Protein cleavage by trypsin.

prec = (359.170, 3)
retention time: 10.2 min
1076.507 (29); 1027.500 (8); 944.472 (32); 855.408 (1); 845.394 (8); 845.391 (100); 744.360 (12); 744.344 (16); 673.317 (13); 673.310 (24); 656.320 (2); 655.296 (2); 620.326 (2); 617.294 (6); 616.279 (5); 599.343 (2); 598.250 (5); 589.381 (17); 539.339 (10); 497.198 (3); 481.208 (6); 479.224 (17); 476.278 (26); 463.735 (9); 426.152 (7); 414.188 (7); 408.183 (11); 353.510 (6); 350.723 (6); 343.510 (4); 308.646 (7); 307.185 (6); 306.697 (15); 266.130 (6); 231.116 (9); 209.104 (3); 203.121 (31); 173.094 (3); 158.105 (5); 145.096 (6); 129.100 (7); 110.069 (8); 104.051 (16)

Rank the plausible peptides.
{"MVTAGHAC[+57.0215]TK": "99%"}

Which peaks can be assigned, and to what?
408.183 → y3
479.224 → y4
616.279 → y5
308.646 → y5^2
673.310 → y6
744.344 → y7
845.394 → y8
944.472 → y9
231.116 → b2
129.100 → y1-H2O
655.296 → y6-H2O
414.188 → y8-H2O^2
463.735 → y9-H2O^2
203.121 → a2
145.096 → internal TA-CO
173.094 → internal TA
209.104 → internal HA
426.152 → internal GHAC[+57.0215]
104.051 → immonium M
110.069 → immonium H

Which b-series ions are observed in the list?
b2.

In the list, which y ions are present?
y3, y4, y5, y6, y7, y8 and y9.